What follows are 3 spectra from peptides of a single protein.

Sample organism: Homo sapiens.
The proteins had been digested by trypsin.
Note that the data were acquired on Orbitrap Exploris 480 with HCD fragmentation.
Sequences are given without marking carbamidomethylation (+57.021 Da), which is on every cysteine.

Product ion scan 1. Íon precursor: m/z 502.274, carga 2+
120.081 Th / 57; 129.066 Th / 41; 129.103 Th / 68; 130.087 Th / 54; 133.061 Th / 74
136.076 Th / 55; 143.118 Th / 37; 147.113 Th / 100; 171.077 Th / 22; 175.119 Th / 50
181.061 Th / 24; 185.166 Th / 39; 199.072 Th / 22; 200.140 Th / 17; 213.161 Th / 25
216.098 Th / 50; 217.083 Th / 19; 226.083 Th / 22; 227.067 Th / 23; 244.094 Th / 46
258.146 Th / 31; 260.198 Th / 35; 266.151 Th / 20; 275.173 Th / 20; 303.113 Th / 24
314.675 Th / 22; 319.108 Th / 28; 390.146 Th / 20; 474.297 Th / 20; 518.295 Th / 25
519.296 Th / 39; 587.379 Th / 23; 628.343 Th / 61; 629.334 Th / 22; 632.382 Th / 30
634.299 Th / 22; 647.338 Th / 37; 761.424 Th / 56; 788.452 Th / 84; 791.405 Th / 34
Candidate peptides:
1) TNSNLDVLK, near certain, 99%
Annotated peaks: 147.113 (y1), 260.198 (y2), 474.297 (y4), 587.379 (y5), 788.452 (y7), 216.098 (b2), 129.103 (y1-H2O), 130.087 (y1-NH3), 199.072 (b2-NH3)

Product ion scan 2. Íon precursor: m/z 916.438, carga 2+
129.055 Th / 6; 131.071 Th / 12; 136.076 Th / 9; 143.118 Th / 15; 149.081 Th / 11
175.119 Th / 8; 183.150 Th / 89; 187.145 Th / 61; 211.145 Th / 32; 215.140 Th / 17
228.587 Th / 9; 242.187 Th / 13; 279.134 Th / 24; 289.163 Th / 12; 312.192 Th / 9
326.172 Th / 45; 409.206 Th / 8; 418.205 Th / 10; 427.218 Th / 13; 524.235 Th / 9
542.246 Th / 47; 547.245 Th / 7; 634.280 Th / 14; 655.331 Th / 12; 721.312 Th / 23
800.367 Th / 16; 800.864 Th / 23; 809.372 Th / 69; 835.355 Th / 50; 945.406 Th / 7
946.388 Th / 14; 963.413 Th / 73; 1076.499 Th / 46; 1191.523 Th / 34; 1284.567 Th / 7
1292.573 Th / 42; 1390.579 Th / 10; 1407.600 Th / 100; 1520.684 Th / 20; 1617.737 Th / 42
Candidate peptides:
1) TLPIDTDIQNSSEENR, near certain, 99%
Annotated peaks: 175.119 (y1), 289.163 (y2), 418.205 (y3), 547.245 (y4), 634.280 (y5), 721.312 (y6), 835.355 (y7), 963.413 (y8), 1076.499 (y9), 1191.523 (y10), 1292.573 (y11), 1407.600 (y12), 1520.684 (y13), 1617.737 (y14), 809.372 (y14++), 215.140 (b2), 312.192 (b3), 945.406 (y8-H2O), 946.388 (y8-NH3), 1390.579 (y12-NH3), 800.367 (y14-H2O++), 800.864 (y14-NH3++), 187.145 (a2), 183.150 (int. LP-CO), 211.145 (int. LP), 326.172 (int. PID), 427.218 (int. PIDT), 542.246 (int. PIDTD), 655.331 (int. PIDTDI)

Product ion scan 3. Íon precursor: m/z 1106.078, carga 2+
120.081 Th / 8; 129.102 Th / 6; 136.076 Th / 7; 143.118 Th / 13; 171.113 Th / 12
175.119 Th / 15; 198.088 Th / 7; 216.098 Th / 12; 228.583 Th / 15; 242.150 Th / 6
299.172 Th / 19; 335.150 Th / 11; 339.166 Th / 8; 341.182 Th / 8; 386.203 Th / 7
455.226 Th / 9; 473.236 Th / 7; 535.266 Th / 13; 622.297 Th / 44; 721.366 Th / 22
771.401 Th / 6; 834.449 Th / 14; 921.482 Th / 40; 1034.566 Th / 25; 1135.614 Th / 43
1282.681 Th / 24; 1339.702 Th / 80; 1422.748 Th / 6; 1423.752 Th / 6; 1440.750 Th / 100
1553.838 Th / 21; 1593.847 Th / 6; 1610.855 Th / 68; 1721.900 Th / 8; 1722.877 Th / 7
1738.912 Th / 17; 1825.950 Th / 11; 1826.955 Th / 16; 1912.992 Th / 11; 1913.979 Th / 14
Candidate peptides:
1) GLQSSQGLTGFTLSLVSSLCR, near certain, 99%
Annotated peaks: 175.119 (y1), 335.150 (y2), 535.266 (y4), 622.297 (y5), 721.366 (y6), 834.449 (y7), 921.482 (y8), 1034.566 (y9), 1135.614 (y10), 1282.681 (y11), 1339.702 (y12), 1440.750 (y13), 1553.838 (y14), 1610.855 (y15), 1738.912 (y16), 1825.950 (y17), 1912.992 (y18), 171.113 (b2), 299.172 (b3), 386.203 (b4), 473.236 (b5), 771.401 (b8), 1422.748 (y13-H2O), 1721.900 (y16-NH3), 455.226 (b5-H2O), 143.118 (a2), 198.088 (int. QS-H2O), 216.098 (int. QS), 242.150 (int. LQ), 120.081 (imm(F)), 1423.752 (y13-H2O iso1), 1826.955 (y17 iso1)

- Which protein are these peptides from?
  Spindle and centriole-associated protein 1 (SPICE1, Q8N0Z3).

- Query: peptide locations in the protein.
  TNSNLDVLK (327-335), GLQSSQGLTGFTLSLVSSLCR (358-378), TLPIDTDIQNSSEENR (583-598).

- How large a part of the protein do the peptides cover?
  46 of 855 residues, which is 5%.